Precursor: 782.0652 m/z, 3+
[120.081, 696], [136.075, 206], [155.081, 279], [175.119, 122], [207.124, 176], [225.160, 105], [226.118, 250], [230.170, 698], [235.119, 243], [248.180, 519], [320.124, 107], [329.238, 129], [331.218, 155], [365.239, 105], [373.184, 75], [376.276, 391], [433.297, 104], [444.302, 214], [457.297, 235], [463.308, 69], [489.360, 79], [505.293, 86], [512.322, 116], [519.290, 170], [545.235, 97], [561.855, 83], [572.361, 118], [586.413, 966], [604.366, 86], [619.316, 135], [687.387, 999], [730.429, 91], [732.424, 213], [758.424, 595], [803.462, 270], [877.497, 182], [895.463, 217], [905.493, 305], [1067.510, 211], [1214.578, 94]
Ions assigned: y1 +R at 175.119, y5 at 619.316, y7 +LY at 895.463, y9 +GD at 1067.510, y10 +F at 1214.578, b1 +(tmt)-T at 331.218, b2 +L at 444.302, b3 +Q at 572.361, b4 +D at 687.387, b5 +A at 758.424, b6 +F at 905.493, y3-NH3 at 373.184, a5 at 730.429, a6 at 877.497, internal PG at 155.081, internal PGA at 226.118, internal FGD at 320.124, internal PGAFGD at 545.235, immonium F at 120.081, immonium Y at 136.075, tag ion at 230.170
Best match: (tmt)-TLQDAFPGAFGDLYTQNTR (near certain, 99%)
Mods: a TMT 6/10/11-plex tag on the N-terminus; Molecular formula: C102[13C]4H159N26[15N]O33; Calculated mass: 2343.1698 Da; Error: +1.7 ppm; Intensity explained: 59%; Bonds covered: 11 of 18; Protein: Glypican-1 (Gpc1, P35053); Residues: 121-139; Taxon: Rattus norvegicus; Observed mass: 2343.174 Da; Order taken from the database: P7-A9, G11-D12, L13-Y14, T15-T18

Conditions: The sample under study is from Rattus norvegicus. The proteins had been digested by trypsin. Precursors were fragmented using HCD; instrument: Orbitrap Fusion.